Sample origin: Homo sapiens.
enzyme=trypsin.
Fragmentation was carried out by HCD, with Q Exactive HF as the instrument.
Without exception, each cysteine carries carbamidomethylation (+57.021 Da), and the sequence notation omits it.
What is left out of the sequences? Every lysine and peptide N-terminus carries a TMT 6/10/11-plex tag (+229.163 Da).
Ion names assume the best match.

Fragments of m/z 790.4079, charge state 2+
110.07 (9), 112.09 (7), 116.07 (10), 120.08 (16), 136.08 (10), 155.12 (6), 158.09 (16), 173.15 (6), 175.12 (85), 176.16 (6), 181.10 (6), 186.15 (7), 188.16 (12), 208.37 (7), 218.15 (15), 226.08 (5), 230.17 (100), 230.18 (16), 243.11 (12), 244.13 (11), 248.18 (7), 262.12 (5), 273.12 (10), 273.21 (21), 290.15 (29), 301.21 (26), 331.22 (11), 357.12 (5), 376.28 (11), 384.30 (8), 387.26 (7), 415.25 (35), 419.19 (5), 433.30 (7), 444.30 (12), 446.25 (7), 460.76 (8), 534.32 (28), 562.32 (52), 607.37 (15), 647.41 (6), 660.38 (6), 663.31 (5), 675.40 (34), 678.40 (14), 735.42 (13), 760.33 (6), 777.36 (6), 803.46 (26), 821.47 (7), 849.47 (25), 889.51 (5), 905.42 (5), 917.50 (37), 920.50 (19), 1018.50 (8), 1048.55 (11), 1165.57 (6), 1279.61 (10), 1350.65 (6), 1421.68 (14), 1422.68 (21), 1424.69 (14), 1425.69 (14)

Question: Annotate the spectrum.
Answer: 175.12 -> y1 +R, 290.15 -> y2 +D, 419.19 -> y3 +E, 663.31 -> y5 +MI, 777.36 -> y6 +N, 905.42 -> y7 +Q, 1018.50 -> y8 +L, 1165.57 -> y9 +F, 1279.61 -> y10 +N, 301.21 -> b1 +A, 415.25 -> b2 +N, 562.32 -> b3 +F, 675.40 -> b4 +L, 803.46 -> b5 +Q, 917.50 -> b6 +N, 1048.55 -> b7 +M, 158.09 -> y1-NH3, 273.12 -> y2-NH3, 760.33 -> y6-NH3, 273.21 -> a1, 387.26 -> a2, 534.32 -> a3, 647.41 -> a4, 889.51 -> a6, 243.11 -> int(QN), 262.12 -> int(NF), 112.09 -> imm(R-NH3), 120.08 -> imm(F), 230.17 -> intact tag

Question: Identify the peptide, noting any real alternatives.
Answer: ANFLQNMIEDR
Match probability: 99%

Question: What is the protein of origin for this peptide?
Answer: Protein transport protein Sec24A (SEC24A, O95486), residues 1063 to 1073.

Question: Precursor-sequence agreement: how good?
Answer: Computed m/z 790.4086, giving -0.9 ppm error.